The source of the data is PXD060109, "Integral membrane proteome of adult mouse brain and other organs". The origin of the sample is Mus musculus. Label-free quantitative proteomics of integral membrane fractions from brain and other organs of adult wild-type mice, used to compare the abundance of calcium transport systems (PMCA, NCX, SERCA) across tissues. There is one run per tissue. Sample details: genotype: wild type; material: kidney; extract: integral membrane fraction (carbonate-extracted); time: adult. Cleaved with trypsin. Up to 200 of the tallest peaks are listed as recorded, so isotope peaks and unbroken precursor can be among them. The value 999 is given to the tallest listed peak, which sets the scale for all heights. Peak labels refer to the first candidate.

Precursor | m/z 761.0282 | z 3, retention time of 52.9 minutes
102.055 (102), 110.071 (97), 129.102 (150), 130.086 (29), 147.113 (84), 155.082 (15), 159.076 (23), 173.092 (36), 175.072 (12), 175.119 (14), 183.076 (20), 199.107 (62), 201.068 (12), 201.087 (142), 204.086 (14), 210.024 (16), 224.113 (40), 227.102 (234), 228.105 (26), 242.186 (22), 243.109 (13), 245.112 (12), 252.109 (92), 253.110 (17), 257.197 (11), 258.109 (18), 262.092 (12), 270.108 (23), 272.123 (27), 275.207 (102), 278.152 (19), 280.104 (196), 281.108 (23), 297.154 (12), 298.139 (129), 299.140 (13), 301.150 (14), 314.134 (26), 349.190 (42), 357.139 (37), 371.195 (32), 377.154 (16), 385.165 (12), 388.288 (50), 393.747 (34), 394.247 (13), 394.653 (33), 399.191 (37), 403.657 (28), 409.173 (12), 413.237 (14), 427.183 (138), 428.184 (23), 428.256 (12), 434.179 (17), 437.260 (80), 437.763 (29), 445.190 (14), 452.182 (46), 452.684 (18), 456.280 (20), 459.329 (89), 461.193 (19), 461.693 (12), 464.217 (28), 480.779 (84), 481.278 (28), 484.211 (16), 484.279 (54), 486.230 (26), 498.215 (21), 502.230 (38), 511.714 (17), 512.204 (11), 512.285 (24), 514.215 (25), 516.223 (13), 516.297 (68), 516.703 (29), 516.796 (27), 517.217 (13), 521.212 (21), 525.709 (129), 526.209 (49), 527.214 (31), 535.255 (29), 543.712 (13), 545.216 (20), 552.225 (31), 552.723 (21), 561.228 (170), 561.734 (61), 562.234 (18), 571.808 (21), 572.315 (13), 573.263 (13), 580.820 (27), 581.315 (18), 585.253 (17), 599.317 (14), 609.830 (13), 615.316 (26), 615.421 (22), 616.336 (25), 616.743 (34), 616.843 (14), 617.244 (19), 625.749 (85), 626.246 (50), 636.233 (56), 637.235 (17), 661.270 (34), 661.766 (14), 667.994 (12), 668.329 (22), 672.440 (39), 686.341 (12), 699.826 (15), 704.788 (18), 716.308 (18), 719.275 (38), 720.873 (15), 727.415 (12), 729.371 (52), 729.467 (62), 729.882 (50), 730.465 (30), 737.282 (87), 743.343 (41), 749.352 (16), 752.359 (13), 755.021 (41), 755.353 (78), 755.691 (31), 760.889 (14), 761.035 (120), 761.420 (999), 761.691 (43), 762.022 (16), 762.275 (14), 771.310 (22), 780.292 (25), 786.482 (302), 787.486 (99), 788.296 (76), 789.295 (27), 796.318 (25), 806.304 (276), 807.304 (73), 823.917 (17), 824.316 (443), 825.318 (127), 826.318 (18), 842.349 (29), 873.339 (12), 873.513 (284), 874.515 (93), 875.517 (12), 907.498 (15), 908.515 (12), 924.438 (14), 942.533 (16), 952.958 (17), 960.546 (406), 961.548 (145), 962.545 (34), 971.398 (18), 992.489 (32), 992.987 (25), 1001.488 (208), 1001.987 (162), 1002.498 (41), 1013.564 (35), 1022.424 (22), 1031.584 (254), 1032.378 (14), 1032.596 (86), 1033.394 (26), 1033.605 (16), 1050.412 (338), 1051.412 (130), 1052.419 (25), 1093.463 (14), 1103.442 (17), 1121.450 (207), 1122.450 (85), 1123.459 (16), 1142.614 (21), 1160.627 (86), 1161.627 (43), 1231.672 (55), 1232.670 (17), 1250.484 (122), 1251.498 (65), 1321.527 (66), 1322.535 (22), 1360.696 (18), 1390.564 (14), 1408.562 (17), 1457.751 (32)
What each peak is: 147.113 y1 +K | 275.207 y2 +K | 388.288 y3 +L | 459.329 y4 +A | 615.421 y6 +GV | 672.440 y7 +G | 729.467 y8 +G | 786.482 y9 +G | 393.747 y9 2+ | 873.513 y10 +S | 437.260 y10 2+ | 960.546 y11 +S | 480.779 y11 2+ | 1031.584 y12 +A | 516.297 y12 2+ | 1160.627 y13 +E | 580.820 y13 2+ | 1231.672 y14 +A | 616.336 y14 2+ | 1360.696 y15 +E | 1457.751 y16 +P | 952.958 y21 2+ | 1001.488 y22 2+ +P | 667.994 y22 3+ | 280.104 b2 +[+27.9949]-NH | 377.154 b3 +P | 434.179 b4 +G | 521.212 b5 +S | 636.233 b6 +D | 737.282 b7 +T | 824.316 b8 +S | 461.193 b9 2+ +P | 1050.412 b10 +E | 525.709 b10 2+ | 1121.450 b11 +A | 561.228 b11 2+ | 1250.484 b12 +E | 625.749 b12 2+ | 1321.527 b13 +A | 661.270 b13 2+ | 1408.562 b14 +S | 704.788 b14 2+ | 129.102 y1-H2O | 130.086 y1-NH3 | 257.197 y2-H2O | 428.256 y10-H2O 2+ | 942.533 y11-H2O | 1013.564 y12-H2O | 1142.614 y13-H2O | 571.808 y13-H2O 2+ | 720.873 y16-NH3 2+ | 992.489 y22-H2O 2+ | 262.092 b2-H2O | 719.275 b7-H2O | 806.304 b8-H2O | 403.657 b8-H2O 2+ | 452.182 b9-H2O 2+ | 1033.394 b10-NH3 | 516.703 b10-H2O 2+ | 1103.442 b11-H2O | 552.225 b11-H2O 2+ | 616.743 b12-H2O 2+ | 1390.564 b14-H2O | 796.318 b17-H2O 2+ | 252.109 a2 | 755.021 parent-H2O 3+ | 755.353 parent-NH3 3+ | 155.082 int. PG | 159.076 int. AS | 173.092 int. EA-CO | 175.072 int. SS | 183.076 int. EA-H2O | 199.107 int. PE-CO | 201.087 int. EA | 227.102 int. PE | 242.186 int. LK | 272.123 int. AEA | 298.139 int. PEA | 314.134 int. SPE | 357.139 int. PGSD | 427.183 int. PEAE | 545.216 int. PGSDTS | 585.253 int. PEAEAS | 102.055 imm. E | 110.071 imm. H | 228.105 int. PE iso1 | 253.110 a2 iso1 | 281.108 b2 iso1 | 299.140 int. PEA iso1 | 394.247 y9 2+ iso1 | 428.184 int. PEAE iso1 | 437.763 y10 2+ iso1 | 452.684 b9-H2O 2+ iso1 | 461.693 b9 2+ iso1 | 481.278 y11 2+ iso1 | 516.796 y12 2+ iso1 | 526.209 b10 2+ iso1 | 552.723 b11-H2O 2+ iso1 | 561.734 b11 2+ iso1 | 562.234 b11 2+ iso2 | 572.315 y13-H2O 2+ iso1 | 616.843 y14 2+ iso1 | 617.244 b12-H2O 2+ iso1 | 626.246 b12 2+ iso1 | 637.235 b6 iso1 | 661.766 b13 2+ iso1 | 668.329 y22 3+ iso1 | 730.465 y8 iso1 | 755.691 parent-NH3 3+ iso1 | 787.486 y9 iso1 | 807.304 b8-H2O iso1 | 825.318 b8 iso1 | 826.318 b8 iso2 | 874.515 y10 iso1 | 875.517 y10 iso2 | 961.548 y11 iso1 | 962.545 y11 iso2 | 992.987 y22-H2O 2+ iso1 | 1001.987 y22 2+ iso1 | 1032.596 y12 iso1 | 1033.605 y12 iso2 | 1051.412 b10 iso1 | 1052.419 b10 iso2 | 1122.450 b11 iso1 | 1123.459 b11 iso2 | 1161.627 y13 iso1 | 1232.670 y14 iso1 | 1251.498 b12 iso1 | 1322.535 b13 iso1
Leading candidate: [+27.9949]-NHPGSDTSPEAEASSGGGGVALKK
Conf.: 0.80
Next best: none
Neutral mass: 2280.063 Da